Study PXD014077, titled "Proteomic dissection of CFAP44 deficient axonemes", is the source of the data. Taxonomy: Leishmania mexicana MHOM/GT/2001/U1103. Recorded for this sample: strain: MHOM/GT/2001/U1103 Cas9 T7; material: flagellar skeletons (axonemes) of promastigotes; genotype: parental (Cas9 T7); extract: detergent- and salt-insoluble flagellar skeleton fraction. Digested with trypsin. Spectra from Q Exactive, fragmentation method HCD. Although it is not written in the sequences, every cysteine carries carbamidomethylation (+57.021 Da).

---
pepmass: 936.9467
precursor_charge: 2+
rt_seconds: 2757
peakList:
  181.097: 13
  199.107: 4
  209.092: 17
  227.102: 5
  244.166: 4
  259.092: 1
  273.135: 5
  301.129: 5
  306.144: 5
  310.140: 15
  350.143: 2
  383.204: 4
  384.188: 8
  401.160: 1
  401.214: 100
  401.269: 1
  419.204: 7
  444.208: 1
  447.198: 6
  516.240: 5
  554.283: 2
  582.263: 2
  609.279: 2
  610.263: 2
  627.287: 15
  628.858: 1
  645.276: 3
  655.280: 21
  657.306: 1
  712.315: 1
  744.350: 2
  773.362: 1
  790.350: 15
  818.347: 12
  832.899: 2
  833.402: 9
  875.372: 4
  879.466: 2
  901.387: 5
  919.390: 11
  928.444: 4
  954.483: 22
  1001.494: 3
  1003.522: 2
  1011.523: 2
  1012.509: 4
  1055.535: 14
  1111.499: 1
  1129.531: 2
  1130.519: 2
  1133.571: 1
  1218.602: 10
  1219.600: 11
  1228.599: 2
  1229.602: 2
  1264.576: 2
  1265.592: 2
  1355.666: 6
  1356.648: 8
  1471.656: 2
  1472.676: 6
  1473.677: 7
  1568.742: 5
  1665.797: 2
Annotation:
y3: 401.214
y8: 954.483
b6: 655.280
b2: 209.092
a7: 790.350
a6: 627.287
int. PPD: 310.140
y9: 1055.535
a2: 181.097
b7: 818.347
y10 13C: 1219.600
b8: 919.390
y10: 1218.602
y3-17: 384.188
b13 13C: 1473.677
int. PPDH: 447.198
y11: 1355.666
b13: 1472.676
int. HY: 301.129
b3: 306.144
b8-18: 901.387
int. PE: 227.102
y4: 516.240
int. HY-28: 273.135
y3-18: 383.204
int. TP: 199.107
y5: 645.276
y6: 744.350
int. PPDHY: 610.263
y14^2+: 832.899
b11 13C: 1229.602
int. PDH: 350.143
b10: 1129.531
int. PLVED: 554.283
b11: 1228.599
Peptide call: (-17.03)-QPPPDHYTPLVEDPER
Confidence in the match: very high, 99%
Also possible: none close
Formula: C84H121N21O28; Matched intensity: 82%; Taxon: Leishmania mexicana; Residues the ladder does not order: Q1-P2, P4-D5, P9-L10, P14-R16